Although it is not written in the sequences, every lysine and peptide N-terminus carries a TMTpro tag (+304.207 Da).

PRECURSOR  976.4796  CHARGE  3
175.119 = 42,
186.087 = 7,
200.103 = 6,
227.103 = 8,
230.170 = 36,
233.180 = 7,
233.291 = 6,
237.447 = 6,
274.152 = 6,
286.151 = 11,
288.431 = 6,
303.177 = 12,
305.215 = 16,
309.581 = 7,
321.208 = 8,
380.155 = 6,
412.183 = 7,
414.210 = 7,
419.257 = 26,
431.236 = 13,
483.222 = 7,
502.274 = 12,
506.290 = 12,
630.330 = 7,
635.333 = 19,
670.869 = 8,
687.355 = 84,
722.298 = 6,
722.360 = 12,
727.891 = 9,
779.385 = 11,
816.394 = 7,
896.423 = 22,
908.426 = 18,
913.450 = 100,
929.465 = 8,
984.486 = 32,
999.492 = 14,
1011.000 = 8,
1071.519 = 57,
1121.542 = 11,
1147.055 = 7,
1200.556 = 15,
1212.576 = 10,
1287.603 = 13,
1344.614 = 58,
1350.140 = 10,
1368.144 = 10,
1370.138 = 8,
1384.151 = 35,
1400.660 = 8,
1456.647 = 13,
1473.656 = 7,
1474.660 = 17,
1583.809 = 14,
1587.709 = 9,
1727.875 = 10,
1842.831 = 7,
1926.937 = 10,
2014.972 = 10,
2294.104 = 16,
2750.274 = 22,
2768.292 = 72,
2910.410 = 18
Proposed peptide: NSESGEKNEGSESAPEGQAQQR [0.99]
Calculated monoisotopic mass: 2926.4150 Da | Matched intensity: 69% | Bonds covered: 21 of 21 | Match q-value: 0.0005 | Species: Mus musculus | Observed mass: 2926.417 Da | Order not shown by the fragments: none
Ions assigned: 175.119 = y(1); 303.177 = y(2); 431.236 = y(3); 502.274 = y(4); 630.330 = y(5); 687.355 = y(6); 816.394 = y(7); 913.450 = y(8); 984.486 = y(9); 1071.519 = y(10); 1200.556 = y(11); 1287.603 = y(12); 1344.614 = y(13); 1473.656 = y(14); 1587.709 = y(15); 1147.055 = y(19)(2+); 419.257 = b(1); 506.290 = b(2); 635.333 = b(3); 722.360 = b(4); 779.385 = b(5); 908.426 = b(6); 670.869 = b(7)(2+); 727.891 = b(8)(2+); 1583.809 = b(9); 1727.875 = b(11); 2014.972 = b(14); 286.151 = y(2)-NH3; 414.210 = y(3)-NH3; 896.423 = y(8)-NH3; 1456.647 = y(14)-NH3; 1926.937 = b(13)-NH3; 999.492 = b(14)-NH3(2+); 1368.144 = b(21)-H2O(2+); 186.087 = int(GQ); 200.103 = int(QA); 227.103 = int(PE); 412.183 = int(PEGQ); 483.222 = int(PEGQA); 305.215 = whole tag

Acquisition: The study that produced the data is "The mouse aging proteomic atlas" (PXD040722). Material from Mus musculus was analysed. Sample conditions: strain: C57BL/6J; genotype: wild type; mixed in run: ages 6, 15, 24 and 30 months. Enzymatic digestion was performed using trypsin. Acquisition was done on Orbitrap Fusion Lumos.